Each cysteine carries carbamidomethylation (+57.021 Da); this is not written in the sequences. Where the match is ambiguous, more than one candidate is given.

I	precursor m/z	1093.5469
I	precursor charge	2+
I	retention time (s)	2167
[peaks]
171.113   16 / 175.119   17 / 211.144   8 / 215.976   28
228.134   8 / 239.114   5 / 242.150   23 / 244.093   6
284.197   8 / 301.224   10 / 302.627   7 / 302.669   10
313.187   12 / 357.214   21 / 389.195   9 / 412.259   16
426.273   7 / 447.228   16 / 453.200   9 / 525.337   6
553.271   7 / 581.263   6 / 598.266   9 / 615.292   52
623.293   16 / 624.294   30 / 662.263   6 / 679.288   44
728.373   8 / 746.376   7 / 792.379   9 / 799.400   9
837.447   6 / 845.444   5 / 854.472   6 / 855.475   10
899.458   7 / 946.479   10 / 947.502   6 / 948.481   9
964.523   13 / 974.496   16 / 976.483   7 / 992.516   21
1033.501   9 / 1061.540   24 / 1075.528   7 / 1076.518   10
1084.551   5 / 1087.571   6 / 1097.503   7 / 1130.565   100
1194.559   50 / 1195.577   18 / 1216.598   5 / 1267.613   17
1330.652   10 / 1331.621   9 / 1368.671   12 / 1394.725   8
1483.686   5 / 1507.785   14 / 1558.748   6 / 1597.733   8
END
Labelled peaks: 175.119 is y1 +R | 453.200 is y3 +MM[Oxidation] | 679.288 is y5 +PE | 792.379 is y6 +I | 1097.503 is y9 +SFA | 1194.559 is y10 +P | 1331.621 is y11 +H | 171.113 is b2 +VA | 284.197 is b3 +I | 412.259 is b4 +Q | 525.337 is b5 +L | 992.516 is b9 | 1394.725 is b13 | 1507.785 is b14 +I | 389.195 is y3-64 | 615.292 is y5-64 | 662.263 is y5-17 | 728.373 is y6-64 | 946.479 is y8-64 | 1130.565 is y10-64 | 1368.671 is y12-64 | 1597.733 is y14-64 | 837.447 is b8-18 | 974.496 is b9-18 | 964.523 is a9 | 1061.540 is p-64(2+) | 1084.551 is p-18(2+) | 313.187 is AIQ internal | 426.273 is AIQL internal
Best hit: VAIQLNDTHPSFAIPEMM[Oxidation]R
Estimated confidence: uncertain
Other candidates: VAIQLNDTHPSFAIPEM[Oxidation]MR [uncertain]
Measured neutral mass: 2185.079 Da

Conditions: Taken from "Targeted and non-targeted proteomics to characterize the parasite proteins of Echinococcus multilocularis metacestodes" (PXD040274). organism=Echinococcus multilocularis. Sample conditions: material: metacestode vesicle tissue; method: nanoLC C18, Q Exactive, data-dependent label-free. Digested with trypsin. Fragmentation was carried out by HCD.